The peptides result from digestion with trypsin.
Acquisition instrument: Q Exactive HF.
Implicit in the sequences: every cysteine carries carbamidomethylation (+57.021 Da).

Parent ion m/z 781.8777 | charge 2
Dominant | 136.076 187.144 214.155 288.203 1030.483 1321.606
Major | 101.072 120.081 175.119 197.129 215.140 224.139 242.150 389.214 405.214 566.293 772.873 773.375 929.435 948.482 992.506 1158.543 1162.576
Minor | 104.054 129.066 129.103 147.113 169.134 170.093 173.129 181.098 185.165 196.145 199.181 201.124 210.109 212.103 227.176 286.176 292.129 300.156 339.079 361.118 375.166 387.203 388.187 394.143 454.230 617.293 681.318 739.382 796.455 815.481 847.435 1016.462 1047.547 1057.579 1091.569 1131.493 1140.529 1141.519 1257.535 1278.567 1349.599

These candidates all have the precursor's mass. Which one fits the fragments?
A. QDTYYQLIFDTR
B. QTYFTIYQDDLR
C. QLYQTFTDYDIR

QLYQTFTDYDIR, choice C. Totals of matched b and y ions: 1 for A, 2 for B and 10 for C.

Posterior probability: 99%
What each peak is:
* 101.07 = a1
* 120.08 = immonium F
* 136.08 = immonium Y
* 175.12 = y1
* 214.16 = a2
* 224.14 = b2-H2O
* 242.15 = b2
* 288.20 = y2
* 292.13 = int YQ
* 387.20 = b3-H2O
* 388.19 = b3-NH3
* 405.21 = b3
* 566.29 = y4
* 617.29 = b5-NH3
* 681.32 = y5
* 772.87 = precursor-H2O++
* 773.38 = precursor-H2O++ iso1
* 929.44 = y7
* 1030.48 = y8
* 1140.53 = y9-H2O
* 1141.52 = y9-NH3
* 1158.54 = y9
* 1257.54 = b10-H2O
* 1321.61 = y10